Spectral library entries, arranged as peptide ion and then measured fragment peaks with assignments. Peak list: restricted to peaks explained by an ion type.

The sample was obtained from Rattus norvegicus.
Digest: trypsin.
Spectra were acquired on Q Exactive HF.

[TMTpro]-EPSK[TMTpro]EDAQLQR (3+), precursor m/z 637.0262
175.119=11.2 "y1",
286.151=2.3 "y2-NH3",
303.178=1.7 "y2",
305.214=3.6 "intact tag",
406.262=3.4 "a1",
416.262=1.5 "y3",
434.257=18.3 "b1",
615.357=29.7 "y5",
730.384=5.4 "y6",
859.424=3.3 "y7",
861.463=4.7 "int. PSK[TMTpro]ED",
1050.641=2.0 "b4",
1179.686=3.2 "b5",
1294.713=12.7 "b6",
1365.749=5.8 "b7",
1457.797=1.6 "y10-H2O",
1465.815=2.6 "a8",
1475.813=39.0 "y10",
1493.809=11.0 "b8",
1606.893=3.6 "b9",
1909.062=100.0 "parent"
Est. probability: 0.99

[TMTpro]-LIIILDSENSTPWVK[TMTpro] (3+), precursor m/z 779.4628
159.092=8.0 "imm W",
199.071=3.1 "int. SE-H2O",
201.123=3.5 "int. LD-CO",
202.082=3.8 "int. NS",
217.082=4.0 "int. SE",
227.175=3.8 "int. II",
229.118=6.1 "int. LD",
256.145=14.1 "int. PW-CO",
284.139=22.2 "int. PW",
305.214=10.7 "intact tag",
342.202=5.3 "int. ILD",
390.304=4.3 "a1",
418.299=22.7 "b1",
451.320=95.9 "y1",
531.383=40.2 "b2",
550.389=47.8 "y2",
644.467=78.9 "b3",
736.470=23.9 "y3",
757.551=87.2 "b4",
833.521=100.0 "y4",
870.635=30.9 "b5",
903.503=29.2 "y13 2+",
934.569=4.3 "y5",
985.661=28.3 "b6",
1054.683=4.3 "b7-H2O",
1072.695=7.3 "b7",
1183.728=4.1 "b8-H2O",
1201.736=7.3 "b8",
1315.786=4.8 "b9",
1384.797=7.2 "b10-H2O",
1402.814=4.1 "b10"
Est. probability: 0.99

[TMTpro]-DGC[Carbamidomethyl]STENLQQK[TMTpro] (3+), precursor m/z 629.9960
200.139=11.0 "int. NL-CO",
203.103=3.1 "int. TE-CO",
213.087=4.5 "int. TE-H2O",
226.082=8.5 "int. EN-H2O",
228.134=5.5 "int. NL",
231.097=7.2 "int. TE",
242.150=6.3 "int. LQ",
244.093=6.6 "int. EN",
305.214=15.8 "intact tag",
339.166=6.4 "int. ENL-H2O",
345.140=5.2 "int. TEN",
356.192=2.2 "int. NLQ",
357.177=2.2 "int. ENL",
420.241=19.5 "b1",
451.320=100.0 "y1",
477.263=17.0 "b2",
561.369=16.9 "y2-H2O",
562.351=47.3 "y2-NH3",
579.378=90.9 "y2",
609.298=16.3 "a3",
637.293=67.9 "b3",
689.427=25.9 "y3-H2O",
690.410=45.8 "y3-NH3",
696.331=10.9 "a4",
706.316=26.6 "b4-H2O",
707.437=47.6 "y3",
724.325=51.8 "b4",
797.378=10.5 "a5",
803.495=2.8 "y4-NH3",
807.362=57.2 "b5-H2O",
820.521=9.9 "y4",
825.373=43.3 "b5",
926.420=12.3 "a6",
934.564=6.2 "y5",
936.406=18.1 "b6-H2O",
954.416=59.5 "b6",
1040.464=9.0 "a7",
1050.447=4.6 "b7-H2O",
1051.437=7.4 "b7-NH3",
1068.458=80.8 "b7",
1153.549=4.6 "a8",
1163.530=4.9 "b8-H2O",
1181.542=34.6 "b8",
1292.574=7.7 "b9-NH3",
1309.604=2.6 "b9"
Est. probability: 0.99

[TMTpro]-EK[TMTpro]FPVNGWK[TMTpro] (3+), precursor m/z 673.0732
120.081=13.7 "imm F",
159.092=14.2 "imm W",
305.214=35.2 "intact tag",
433.783=16.3 "b2 2+",
434.257=19.6 "b1",
451.320=100.0 "y1",
637.398=16.3 "y2",
694.421=34.4 "y3",
791.436=6.5 "y4-NH3",
808.462=40.5 "y4",
866.559=10.3 "b2",
985.632=35.2 "a3",
1004.585=62.2 "y6",
1013.628=72.1 "b3",
1151.655=14.1 "y7",
1181.754=24.4 "a5",
1209.748=27.2 "b5",
1323.792=29.1 "b6",
1380.812=17.0 "b7"
Est. probability: 0.99

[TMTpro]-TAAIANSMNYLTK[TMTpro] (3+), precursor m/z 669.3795
136.076=21.6 "imm Y",
143.082=2.4 "int. AA",
174.087=1.9 "int. NS-CO",
184.072=5.3 "int. NS-H2O",
185.129=1.6 "int. AI",
186.087=7.9 "int. AN",
191.085=3.3 "int. SM-CO",
202.082=6.3 "int. NS",
219.080=2.8 "int. SM",
246.091=4.8 "int. MN",
250.119=9.3 "int. NY-CO",
255.109=7.2 "int. ANS-H2O",
273.119=3.7 "int. ANS",
278.114=5.2 "int. NY",
299.171=1.9 "int. IAN",
305.215=6.6 "intact tag",
315.112=1.6 "int. NSM-H2O",
333.123=5.7 "int. NSM",
391.198=2.2 "int. NYL",
406.262=6.7 "b1",
409.154=2.2 "int. MNY",
447.166=1.5 "int. NSMN",
451.320=43.8 "y1",
477.299=12.5 "b2",
496.187=1.8 "int. SMNY",
520.343=2.6 "a3",
534.358=2.7 "y2-H2O",
548.337=75.5 "b3",
552.368=95.7 "y2",
633.427=5.4 "a4",
647.442=5.5 "y3-H2O",
661.421=100.0 "b4",
665.452=47.9 "y3",
732.458=79.0 "b5",
810.504=1.8 "y4-H2O",
818.505=3.0 "a6",
828.515=17.4 "y4",
846.501=32.1 "b6",
905.537=5.7 "a7",
915.522=48.5 "b7-H2O",
924.550=1.4 "y5-H2O",
925.532=4.1 "y5-NH3",
933.533=53.2 "b7",
942.558=14.6 "y5",
1046.564=3.3 "b8-H2O",
1047.553=1.8 "b8-NH3",
1064.573=5.9 "b8",
1073.598=1.6 "y6",
1150.625=1.7 "a9",
1161.588=4.6 "b9-NH3",
1178.616=11.0 "b9",
1324.657=2.9 "b10-NH3",
1341.679=21.1 "b10"
Est. probability: 0.99

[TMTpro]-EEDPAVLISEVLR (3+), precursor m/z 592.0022
141.102=1.8 "int. PA-CO",
158.092=2.4 "y1-NH3",
169.097=3.2 "int. PA",
175.119=12.8 "y1",
183.113=1.1 "int. IS-H2O",
185.165=5.1 "int. VL-CO",
199.180=6.0 "int. LI-CO",
201.123=1.8 "int. IS",
213.160=4.3 "int. VL",
217.082=4.0 "int. SE",
227.175=2.1 "int. LI",
245.077=1.0 "int. ED",
268.165=1.7 "int. PAV",
271.176=5.6 "y2-NH3",
288.203=2.3 "y2",
305.215=1.6 "intact tag",
312.155=1.8 "int. ISE-H2O",
316.150=4.0 "int. SEV",
330.166=2.2 "int. ISE",
370.245=1.9 "y3-NH3",
387.271=7.6 "y3",
429.234=2.7 "int. ISEV",
434.257=6.3 "b1",
443.250=1.3 "int. LISE",
516.314=9.0 "y4",
535.304=1.3 "a2",
545.290=1.0 "b2-H2O",
563.299=7.0 "b2",
585.337=1.7 "y5-H2O",
603.346=56.6 "y5",
660.315=6.4 "b3-H2O",
678.326=100.0 "b3",
698.419=2.4 "y6-H2O",
716.430=55.8 "y6",
775.379=20.5 "b4",
811.502=1.2 "y7-H2O",
818.421=12.2 "a5",
829.513=54.3 "y7",
846.416=82.3 "b5",
917.489=5.0 "a6",
928.582=22.4 "y8",
945.485=25.3 "b6",
999.619=4.5 "y9",
1058.567=4.5 "b7"
Est. probability: 0.99